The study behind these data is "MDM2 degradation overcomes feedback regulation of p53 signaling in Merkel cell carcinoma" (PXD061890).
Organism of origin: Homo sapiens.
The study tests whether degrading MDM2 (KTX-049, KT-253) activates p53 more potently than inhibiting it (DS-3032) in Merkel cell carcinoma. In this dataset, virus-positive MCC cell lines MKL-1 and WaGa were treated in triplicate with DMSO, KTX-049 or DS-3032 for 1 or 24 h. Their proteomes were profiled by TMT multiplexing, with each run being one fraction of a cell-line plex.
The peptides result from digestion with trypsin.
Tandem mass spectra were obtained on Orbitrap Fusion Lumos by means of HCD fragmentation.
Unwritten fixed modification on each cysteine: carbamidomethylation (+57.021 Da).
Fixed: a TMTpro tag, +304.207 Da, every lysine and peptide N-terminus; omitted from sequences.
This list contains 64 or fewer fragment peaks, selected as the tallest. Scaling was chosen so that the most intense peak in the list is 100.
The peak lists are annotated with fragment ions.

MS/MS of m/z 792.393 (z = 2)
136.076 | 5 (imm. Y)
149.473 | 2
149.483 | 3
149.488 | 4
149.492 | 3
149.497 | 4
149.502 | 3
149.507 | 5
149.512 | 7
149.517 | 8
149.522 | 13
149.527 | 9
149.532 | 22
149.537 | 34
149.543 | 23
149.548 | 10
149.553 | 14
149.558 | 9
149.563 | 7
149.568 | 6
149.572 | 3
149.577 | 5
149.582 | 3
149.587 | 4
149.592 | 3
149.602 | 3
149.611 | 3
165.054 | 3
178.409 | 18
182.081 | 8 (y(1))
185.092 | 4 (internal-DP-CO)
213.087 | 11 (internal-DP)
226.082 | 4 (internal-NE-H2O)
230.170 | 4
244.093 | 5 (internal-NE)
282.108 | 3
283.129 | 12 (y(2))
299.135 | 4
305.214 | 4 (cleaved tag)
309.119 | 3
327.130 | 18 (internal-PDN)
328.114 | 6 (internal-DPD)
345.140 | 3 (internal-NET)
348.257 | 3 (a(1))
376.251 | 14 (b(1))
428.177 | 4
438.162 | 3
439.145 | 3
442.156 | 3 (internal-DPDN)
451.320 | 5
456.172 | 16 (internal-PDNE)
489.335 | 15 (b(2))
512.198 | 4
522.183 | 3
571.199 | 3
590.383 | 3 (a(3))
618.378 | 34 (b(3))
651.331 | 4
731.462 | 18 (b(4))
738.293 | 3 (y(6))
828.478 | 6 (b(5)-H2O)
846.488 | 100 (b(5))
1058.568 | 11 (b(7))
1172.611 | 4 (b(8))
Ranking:
1. ALELDPDNETY [0.99]
PTMs: only the fixed ones
Calculated mass: 1582.7687 Da
Backbone bonds with an ion: 9 of 10
Species: Homo sapiens
Measured neutral mass: 1582.771 Da
Residues the ladder does not order: P6-D7